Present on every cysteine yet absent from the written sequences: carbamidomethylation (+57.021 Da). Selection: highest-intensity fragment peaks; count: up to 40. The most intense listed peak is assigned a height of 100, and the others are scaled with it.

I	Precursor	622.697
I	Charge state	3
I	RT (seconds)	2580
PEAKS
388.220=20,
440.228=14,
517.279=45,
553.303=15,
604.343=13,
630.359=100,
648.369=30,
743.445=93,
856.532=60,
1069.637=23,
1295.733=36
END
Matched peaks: 517.279 is y4, 630.359 is y5 +L, 743.445 is y6 +L, 856.532 is y7 +L, 1069.637 is y10 +GGV, 1295.733 is y12 +PE, 648.369 is y12(2+), 553.303 is int PEGGVL
Suggested sequence: SLVASLPEGGVLLLENVR
Confidence: high
Modified residues: none
Formula: C83H144N22O26
Theoretical neutral mass: 1865.0622 Da
Intensity explained: 90%
From protein: Phosphoglycerate kinase 1, chloroplastic (PGK1, Q9LD57)
Protein positions: 180-197

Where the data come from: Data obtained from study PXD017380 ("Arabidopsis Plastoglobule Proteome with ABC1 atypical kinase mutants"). This one is from Arabidopsis thaliana. The sample: strain: Col-0; time: 2.5 weeks growth; medium: soil, 16 hour photoperiod. The protease here was trypsin. What were the spectra measured on? Q Exactive.